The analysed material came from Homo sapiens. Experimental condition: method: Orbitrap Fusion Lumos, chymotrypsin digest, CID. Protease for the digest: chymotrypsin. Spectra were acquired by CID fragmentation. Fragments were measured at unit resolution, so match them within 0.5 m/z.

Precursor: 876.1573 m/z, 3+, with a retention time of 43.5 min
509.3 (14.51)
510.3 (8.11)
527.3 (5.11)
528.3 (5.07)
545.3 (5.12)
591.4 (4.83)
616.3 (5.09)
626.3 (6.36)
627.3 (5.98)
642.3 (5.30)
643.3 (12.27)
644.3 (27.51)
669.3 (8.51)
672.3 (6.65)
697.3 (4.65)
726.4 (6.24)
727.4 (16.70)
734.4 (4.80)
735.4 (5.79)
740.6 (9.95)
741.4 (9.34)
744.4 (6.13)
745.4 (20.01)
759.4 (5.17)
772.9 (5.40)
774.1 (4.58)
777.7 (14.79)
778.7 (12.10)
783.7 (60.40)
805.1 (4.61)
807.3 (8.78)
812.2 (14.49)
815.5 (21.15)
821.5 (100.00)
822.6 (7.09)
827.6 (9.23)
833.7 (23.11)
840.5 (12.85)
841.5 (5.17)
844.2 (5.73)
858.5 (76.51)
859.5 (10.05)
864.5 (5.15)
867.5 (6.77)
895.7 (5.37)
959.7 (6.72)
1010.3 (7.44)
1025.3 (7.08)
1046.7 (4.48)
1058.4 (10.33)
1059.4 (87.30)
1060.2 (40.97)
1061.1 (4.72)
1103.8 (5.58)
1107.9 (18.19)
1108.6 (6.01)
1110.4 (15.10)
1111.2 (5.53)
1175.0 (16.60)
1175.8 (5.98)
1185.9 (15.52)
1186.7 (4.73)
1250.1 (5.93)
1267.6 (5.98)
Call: KKGVPVKVTNVKDGTTHQTSLELF
Posterior probability: 90%
Competing matches: none
Precursor mass error: +0.4 ppm; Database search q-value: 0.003; Protein: Argininosuccinate synthase (ASS1, P00966); Position in protein: 228-251; Organism: Homo sapiens; Neutral mass: 2625.450 Da; Stretches of unproven order: G3-V4, V6-Q18, T19-L21
Explained peaks: b21+++ at 740.6, b22+++ at 783.7, b23+++ at 821.5, y23+++ at 833.7, b18++ at 959.7, y19++ at 1059.4, y20++ at 1107.9, b21++ at 1110.4, b22++ at 1175.0, y22++ at 1185.9